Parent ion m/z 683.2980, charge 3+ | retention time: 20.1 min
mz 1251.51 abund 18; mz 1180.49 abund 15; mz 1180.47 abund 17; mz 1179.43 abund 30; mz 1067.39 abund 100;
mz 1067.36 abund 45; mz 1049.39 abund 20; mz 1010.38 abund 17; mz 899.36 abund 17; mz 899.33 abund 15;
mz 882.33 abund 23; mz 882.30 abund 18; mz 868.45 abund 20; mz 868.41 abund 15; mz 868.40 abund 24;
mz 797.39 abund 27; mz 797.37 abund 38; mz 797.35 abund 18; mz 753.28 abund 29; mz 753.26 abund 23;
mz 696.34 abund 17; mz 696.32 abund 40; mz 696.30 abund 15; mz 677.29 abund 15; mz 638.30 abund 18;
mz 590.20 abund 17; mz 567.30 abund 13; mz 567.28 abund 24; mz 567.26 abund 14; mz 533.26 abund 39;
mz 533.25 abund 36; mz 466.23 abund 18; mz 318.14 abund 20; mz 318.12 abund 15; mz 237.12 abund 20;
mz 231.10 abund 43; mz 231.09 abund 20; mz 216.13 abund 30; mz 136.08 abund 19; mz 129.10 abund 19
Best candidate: YPFDDDEQGLATYSKSPD
Match confidence: 0.99
Modifications: none
Molecular formula: C90H126N20O35
Calculated monoisotopic mass: 2046.8694 Da
Mass error: +1.3 ppm
Matched intensity: 47%
Cleavages seen: 10 of 17
Species: Homo sapiens
Observed mass: 2046.872 Da
Order not shown by the fragments: Y1-D6, S14-K15, P17-D18
Explained peaks:
mz 1251.51 abund 18 [b11]; mz 1180.49 abund 15 [b10]; mz 1180.47 abund 17 [n/a]; mz 1179.43 abund 30 [n/a]; mz 1067.39 abund 100 [b9];
mz 1067.36 abund 45 [n/a]; mz 1049.39 abund 20 [b9-H2O]; mz 1010.38 abund 17 [b8]; mz 899.36 abund 17 [n/a]; mz 899.33 abund 15 [n/a];
mz 882.33 abund 23 [n/a]; mz 882.30 abund 18 [b7]; mz 868.45 abund 20 [n/a]; mz 868.41 abund 15 [n/a]; mz 868.40 abund 24 [y8];
mz 797.39 abund 27 [n/a]; mz 797.37 abund 38 [y7]; mz 797.35 abund 18 [n/a]; mz 753.28 abund 29 [b6]; mz 753.26 abund 23 [n/a];
mz 696.34 abund 17 [n/a]; mz 696.32 abund 40 [y6]; mz 696.30 abund 15 [n/a]; mz 677.29 abund 15 [precursor-H2O+++]; mz 638.30 abund 18 [n/a];
mz 590.20 abund 17 [n/a]; mz 567.30 abund 13 [n/a]; mz 567.28 abund 24 [n/a]; mz 567.26 abund 14 [n/a]; mz 533.26 abund 39 [y5];
mz 533.25 abund 36 [n/a]; mz 466.23 abund 18 [n/a]; mz 318.14 abund 20 [n/a]; mz 318.12 abund 15 [y3]; mz 237.12 abund 20 [n/a];
mz 231.10 abund 43 [y2]; mz 231.09 abund 20 [n/a]; mz 216.13 abund 30 [internal SK]; mz 136.08 abund 19 [n/a]; mz 129.10 abund 19 [n/a]

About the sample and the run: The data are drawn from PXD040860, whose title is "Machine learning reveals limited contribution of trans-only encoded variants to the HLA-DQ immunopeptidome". This sample is of Homo sapiens origin. Conditions of this sample: run type: fraction series; strain: IHW09090; material: HLA-homozygous B lymphoblastoid cells; medium: RPMI with 15% fetal bovine serum and sodium pyruvate; extract: HLA-DQ-bound peptides (SPVL3 antibody affinity eluate); fraction: RP-HPLC fraction 20. Digestion protocol: none (no protease). The mass spectrometer used for acquisition was TripleTOF 5600.